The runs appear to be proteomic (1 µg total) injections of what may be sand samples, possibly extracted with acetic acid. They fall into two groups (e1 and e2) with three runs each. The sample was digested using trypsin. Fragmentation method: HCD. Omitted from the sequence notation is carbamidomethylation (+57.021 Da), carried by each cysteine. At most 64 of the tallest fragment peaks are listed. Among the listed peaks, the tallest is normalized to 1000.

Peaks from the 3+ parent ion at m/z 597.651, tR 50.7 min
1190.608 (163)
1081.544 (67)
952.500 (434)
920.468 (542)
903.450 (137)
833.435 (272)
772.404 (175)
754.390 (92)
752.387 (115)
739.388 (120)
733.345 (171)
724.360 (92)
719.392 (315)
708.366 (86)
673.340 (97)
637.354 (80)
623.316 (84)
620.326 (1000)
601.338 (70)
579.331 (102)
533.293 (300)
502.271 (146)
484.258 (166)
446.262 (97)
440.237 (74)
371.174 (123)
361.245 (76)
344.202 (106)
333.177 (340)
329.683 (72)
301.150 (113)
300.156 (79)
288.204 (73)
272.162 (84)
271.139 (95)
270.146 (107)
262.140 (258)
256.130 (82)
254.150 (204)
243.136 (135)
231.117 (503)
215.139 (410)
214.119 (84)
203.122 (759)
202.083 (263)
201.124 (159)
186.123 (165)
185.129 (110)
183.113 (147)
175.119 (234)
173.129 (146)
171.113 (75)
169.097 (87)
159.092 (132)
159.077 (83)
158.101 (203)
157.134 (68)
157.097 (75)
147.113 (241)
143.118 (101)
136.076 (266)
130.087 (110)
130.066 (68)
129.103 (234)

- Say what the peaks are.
    129.10 y1-H2O
  130.09 y1-NH3
  143.12 internal-AV-CO
  147.11 y1
  157.10 internal-VG
  157.13 internal-LA-CO
  159.08 internal-SA
  171.11 internal-AV
  173.13 internal-LS-CO
  183.11 internal-LS-H2O
  185.13 internal-LA
  186.12 internal-NV-CO
  201.12 internal-LS
  202.08 internal-SN
  203.12 a2
  214.12 internal-NV
  231.12 b2
  254.15 internal-LSA-H2O
  262.14 y2
  271.14 internal-VGGG
  272.16 internal-LSA
  300.16 internal-LAD
  301.15 internal-VSN
  333.18 y3
  344.20 b3
  446.26 y4
  484.26 b5-H2O
  502.27 b5
  533.29 y5
  601.34 b6
  620.33 y6
  719.39 y7
  754.39 b9-H2O
  772.40 b9
  833.44 y8
  903.45 y9-NH3
  920.47 y9
  1190.61 y13

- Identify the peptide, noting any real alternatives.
  #1 MVLSAVGGGVSNVSSLADK - 99%

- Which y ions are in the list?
  y1, y2, y3, y4, y5, y6, y7, y8, y9 and y13.

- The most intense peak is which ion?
  What appears at m/z 620.326 is y6, namely the last 6 residues (SSLADK), charge 1+.

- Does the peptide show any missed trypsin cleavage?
  No.